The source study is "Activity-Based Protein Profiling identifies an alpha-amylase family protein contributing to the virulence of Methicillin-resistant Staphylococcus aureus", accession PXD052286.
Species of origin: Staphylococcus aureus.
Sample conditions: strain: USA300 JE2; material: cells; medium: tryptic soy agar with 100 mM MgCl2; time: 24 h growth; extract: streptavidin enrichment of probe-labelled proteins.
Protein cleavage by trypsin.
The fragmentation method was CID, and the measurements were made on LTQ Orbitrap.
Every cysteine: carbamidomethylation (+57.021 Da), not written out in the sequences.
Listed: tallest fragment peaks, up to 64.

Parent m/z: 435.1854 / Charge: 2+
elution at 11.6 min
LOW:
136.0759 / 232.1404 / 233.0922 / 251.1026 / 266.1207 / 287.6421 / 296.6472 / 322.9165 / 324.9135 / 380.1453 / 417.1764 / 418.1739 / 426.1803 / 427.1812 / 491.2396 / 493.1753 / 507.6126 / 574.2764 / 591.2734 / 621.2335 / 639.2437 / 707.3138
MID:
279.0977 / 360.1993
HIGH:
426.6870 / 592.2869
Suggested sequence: DYSEEAR 60%; or anything else 40%
Observed mass: 868.356 Da
Explained peaks: imm(Y) 136.0759, a2 251.1026, b2 279.0977, precursor-H2O++ 426.1803, y5 591.2734